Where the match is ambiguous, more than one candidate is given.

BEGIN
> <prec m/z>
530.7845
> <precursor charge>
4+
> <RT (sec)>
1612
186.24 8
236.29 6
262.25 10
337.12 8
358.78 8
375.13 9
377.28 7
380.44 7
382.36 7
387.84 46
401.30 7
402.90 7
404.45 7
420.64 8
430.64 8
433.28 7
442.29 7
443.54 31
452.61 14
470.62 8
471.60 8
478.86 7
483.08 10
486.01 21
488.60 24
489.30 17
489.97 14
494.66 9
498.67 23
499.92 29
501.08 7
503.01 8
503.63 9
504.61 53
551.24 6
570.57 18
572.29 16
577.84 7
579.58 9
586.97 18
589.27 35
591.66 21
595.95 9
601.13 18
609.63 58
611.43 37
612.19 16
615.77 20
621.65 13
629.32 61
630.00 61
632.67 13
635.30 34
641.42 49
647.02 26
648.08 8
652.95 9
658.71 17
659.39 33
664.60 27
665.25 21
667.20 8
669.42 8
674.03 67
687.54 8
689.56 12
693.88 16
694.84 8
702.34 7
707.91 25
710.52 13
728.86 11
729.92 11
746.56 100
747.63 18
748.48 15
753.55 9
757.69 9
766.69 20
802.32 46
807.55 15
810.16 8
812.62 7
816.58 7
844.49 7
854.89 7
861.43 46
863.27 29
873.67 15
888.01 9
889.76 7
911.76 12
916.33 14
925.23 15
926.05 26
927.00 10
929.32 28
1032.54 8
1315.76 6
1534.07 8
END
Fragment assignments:
- 375.13: y3
- 387.84: y10+++ or y7++
- 589.27: y5
- 609.63: b11++
- 615.77: b17+++
- 629.32: b6 or y11++
- 641.42: y17+++
- 674.03: b12++
- 702.34: b13++
- 746.56: y13++
- 766.69: b14++
- 861.43: y15++
- 863.27: b8
- 873.67: b16++
- 1032.54: y9
Top hit: KAAETQPHPQEEGKTLVEK, confident
Modifications: none
Elemental formula: C91H150N26O32
Precursor error: +8.5 ppm
Intensity explained: 31%
Bond coverage: 11 of 18
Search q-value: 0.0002
Source protein: Cardiomyopathy-associated protein 5 (Cmya5, Q70KF4)
Precursor neutral mass: 2119.109 Da
Stretches of unproven order: K1-A2, A3-E4, T5-Q6, P7-H8, P9-Q10, T15-L16, E18-K19

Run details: Origin (species): Mus musculus. Recorded for this sample: material: heart ventricle lysate. Protein digestion was performed with trypsin. Mass spectrometer LTQ Orbitrap Discovery, fragmentation CID. The fragment scans are low resolution (about ±0.5 m/z).